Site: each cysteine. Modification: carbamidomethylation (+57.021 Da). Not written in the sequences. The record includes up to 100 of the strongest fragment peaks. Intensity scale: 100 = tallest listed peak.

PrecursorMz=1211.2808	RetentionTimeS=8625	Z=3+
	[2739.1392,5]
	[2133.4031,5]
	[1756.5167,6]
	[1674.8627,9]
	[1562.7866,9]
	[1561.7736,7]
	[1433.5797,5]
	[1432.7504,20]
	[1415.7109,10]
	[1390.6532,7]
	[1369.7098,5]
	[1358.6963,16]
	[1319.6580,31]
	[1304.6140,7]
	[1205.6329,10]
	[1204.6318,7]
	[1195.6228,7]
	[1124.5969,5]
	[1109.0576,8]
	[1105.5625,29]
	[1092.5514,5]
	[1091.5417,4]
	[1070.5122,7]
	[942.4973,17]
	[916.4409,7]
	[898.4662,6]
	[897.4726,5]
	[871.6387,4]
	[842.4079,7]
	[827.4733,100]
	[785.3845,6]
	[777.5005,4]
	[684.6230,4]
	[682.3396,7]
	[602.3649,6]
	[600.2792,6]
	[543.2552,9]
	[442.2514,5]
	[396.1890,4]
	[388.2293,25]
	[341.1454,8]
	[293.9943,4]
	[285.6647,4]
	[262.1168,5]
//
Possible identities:
* LNSKPQDLLDAYGPPSNFLEIDVYDPQTIGVGR (0.90)
Theoretical neutral mass: 3630.8206 Da
Intensity explained: 76%
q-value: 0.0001
Observed mass: 3630.821 Da
Fragment ions:
262.1168,int. NF
341.1454,int. PQD
388.2293,y4
396.1890,int. PPSN
543.2552,int. PPSNF
602.3649,y6
682.3396,int. PQDLLD
827.4733,y8
942.4973,y9
1091.5417,b20-H2O 2+
1105.5625,y10
1109.0576,y20 2+
1124.5969,b10
1195.6228,b11
1204.6318,y11
1205.6329,y11 isotope
1319.6580,y12
1358.6963,b12
1415.7109,b13
1432.7504,y13
1561.7736,y14
1562.7866,y14 isotope
1674.8627,y15

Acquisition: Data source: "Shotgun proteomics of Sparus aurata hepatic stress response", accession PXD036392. Sampled organism(s): Sparus aurata. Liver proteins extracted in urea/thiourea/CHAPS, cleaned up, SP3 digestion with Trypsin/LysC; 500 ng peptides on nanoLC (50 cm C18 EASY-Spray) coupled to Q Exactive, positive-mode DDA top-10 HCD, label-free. Recorded for this sample: material: liver; trial: overcrowding; time: 54 days. The protease used was trypsin. These spectra were measured on Q Exactive.